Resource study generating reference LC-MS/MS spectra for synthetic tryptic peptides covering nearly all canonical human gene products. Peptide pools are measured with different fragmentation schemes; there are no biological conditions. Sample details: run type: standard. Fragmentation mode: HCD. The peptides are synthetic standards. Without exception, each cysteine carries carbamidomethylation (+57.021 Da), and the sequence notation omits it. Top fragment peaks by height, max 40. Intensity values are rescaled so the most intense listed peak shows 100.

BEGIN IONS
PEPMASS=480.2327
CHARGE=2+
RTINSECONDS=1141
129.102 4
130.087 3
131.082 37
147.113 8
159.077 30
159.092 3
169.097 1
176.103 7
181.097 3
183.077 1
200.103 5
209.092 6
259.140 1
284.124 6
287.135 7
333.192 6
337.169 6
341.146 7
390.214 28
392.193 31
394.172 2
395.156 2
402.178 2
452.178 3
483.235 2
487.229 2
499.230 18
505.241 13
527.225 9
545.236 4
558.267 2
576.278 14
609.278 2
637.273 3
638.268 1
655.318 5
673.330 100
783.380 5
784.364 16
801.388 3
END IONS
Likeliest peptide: SAQPADGWK, probability 99%
PTMs: none | Explained intensity: 86% | Measured neutral mass: 958.451 Da | Order taken from the database: S1-A2
Assigned peaks: 129.102 = y1-H2O; 130.087 = y1-NH3; 131.082 = a2; 147.113 = y1; 159.077 = b2; 159.092 = imm W; 169.097 = int(PA); 200.103 = int(AQ); 259.140 = a3; 284.124 = int(PAD); 287.135 = b3; 333.192 = y2; 337.169 = y6 2+; 341.146 = int(PADG); 390.214 = y3; 392.193 = y7-H2O 2+; 487.229 = y4-H2O; 505.241 = y4; 527.225 = int(PADGW); 558.267 = y5-H2O; 576.278 = y5; 655.318 = y6-H2O; 673.330 = y6; 783.380 = y7-H2O; 784.364 = y7-NH3; 801.388 = y7